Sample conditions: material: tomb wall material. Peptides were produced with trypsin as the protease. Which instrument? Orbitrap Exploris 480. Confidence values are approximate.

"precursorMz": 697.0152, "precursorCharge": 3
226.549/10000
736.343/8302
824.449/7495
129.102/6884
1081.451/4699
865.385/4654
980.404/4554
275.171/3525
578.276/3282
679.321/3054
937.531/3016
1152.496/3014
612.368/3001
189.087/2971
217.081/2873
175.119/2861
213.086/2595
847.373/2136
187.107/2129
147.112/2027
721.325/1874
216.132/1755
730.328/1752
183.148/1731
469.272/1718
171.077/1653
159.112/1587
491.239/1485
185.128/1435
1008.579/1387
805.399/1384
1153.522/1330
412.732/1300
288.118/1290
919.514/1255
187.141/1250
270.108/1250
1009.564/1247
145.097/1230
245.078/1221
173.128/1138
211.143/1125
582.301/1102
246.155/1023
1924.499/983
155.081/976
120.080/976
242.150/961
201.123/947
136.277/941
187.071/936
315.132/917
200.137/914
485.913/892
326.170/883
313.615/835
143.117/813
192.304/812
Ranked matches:
  VSSKPIPDLATDEGTSTDGAK (high)
Modified residues: none
Chemical formula: C87H145N23O36
Calculated monoisotopic mass: 2088.0223 Da
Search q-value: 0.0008
Measured neutral mass: 2088.024 Da
Assigned peaks: 129.102 [y1-H2O], 147.112 [y1], 159.112 [a2], 171.077 [internal TS-H2O], 183.148 [internal PI-CO], 185.128 [internal LA], 187.071 [internal EG], 187.107 [b2], 189.087 [internal TS], 200.137 [y2-H2O], 201.123 [y2-NH3], 211.143 [internal PI], 213.086 [internal PD], 216.132 [internal SK], 217.081 [internal TD], 270.108 [internal ATD-H2O], 275.171 [y3], 288.118 [internal ATD], 326.170 [internal IPD], 412.732 [b8²⁺], 469.272 [b9²⁺], 491.239 [y5], 578.276 [y6], 612.368 [b6], 679.321 [y7], 730.328 [y15-H2O²⁺], 736.343 [y8], 824.449 [b8], 847.373 [y9-H2O], 865.385 [y9], 919.514 [b9-H2O], 937.531 [b9], 980.404 [y10], 1008.579 [b10], 1081.451 [y11], 1152.496 [y12]